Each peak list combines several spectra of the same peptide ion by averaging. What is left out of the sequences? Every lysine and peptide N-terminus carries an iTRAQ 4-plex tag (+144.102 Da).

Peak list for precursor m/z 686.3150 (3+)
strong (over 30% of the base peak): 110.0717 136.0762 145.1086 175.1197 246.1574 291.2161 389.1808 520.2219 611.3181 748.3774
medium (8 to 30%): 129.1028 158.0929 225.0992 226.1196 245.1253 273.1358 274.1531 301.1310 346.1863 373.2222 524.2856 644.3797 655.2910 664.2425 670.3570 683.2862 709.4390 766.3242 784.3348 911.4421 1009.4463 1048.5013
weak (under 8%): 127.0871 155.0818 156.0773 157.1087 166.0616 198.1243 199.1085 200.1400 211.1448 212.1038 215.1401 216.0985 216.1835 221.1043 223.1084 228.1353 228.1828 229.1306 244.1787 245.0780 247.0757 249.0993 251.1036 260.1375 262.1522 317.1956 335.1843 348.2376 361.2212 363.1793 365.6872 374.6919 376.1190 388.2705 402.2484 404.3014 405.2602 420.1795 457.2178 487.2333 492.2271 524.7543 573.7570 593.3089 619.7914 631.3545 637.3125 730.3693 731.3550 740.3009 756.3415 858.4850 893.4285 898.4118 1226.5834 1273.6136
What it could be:
1. EDMYTPQHYHSYVSR, firm
PTMs: only the fixed ones; Monoisotopic mass: 2055.9231 Da; Bonds covered: 13 of 14; Order taken from the database: P6-Q7
Fragment matches: 110.0717 is imm. H, 136.0762 is imm. Y, 145.1086 is whole tag, 157.1087 is y1-H2O, 158.0929 is y1-NH3, 175.1197 is y1, 198.1243 is int. PQ-CO, 199.1085 is int. TP, 223.1084 is int. SY-CO, 225.0992 is int. HS, 226.1196 is int. PQ, 245.1253 is y2-NH3, 246.1574 is a1, 247.0757 is int. DM, 251.1036 is int. SY, 262.1522 is y2, 273.1358 is int. HY-CO, 274.1531 is b1, 301.1310 is int. HY, 361.2212 is y3, 363.1793 is int. PQH, 365.6872 is y6-H2O++, 374.6919 is y6++, 389.1808 is b2, 487.2333 is int. HSYV, 492.2271 is a3, 520.2219 is b3, 524.2856 is y4, 524.7543 is y8++, 573.7570 is b8++, 593.3089 is y5-H2O, 611.3181 is y5, 637.3125 is y10++, 655.2910 is b9++, 683.2862 is b4, 730.3693 is y6-H2O, 731.3550 is y6-NH3, 748.3774 is y6, 756.3415 is a5, 766.3242 is b5-H2O, 784.3348 is b5, 893.4285 is y7-H2O, 911.4421 is y7, 1009.4463 is b7, 1048.5013 is y8, 1273.6136 is y10

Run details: The sample comes from Plasmodium falciparum. Fragmentation: HCD.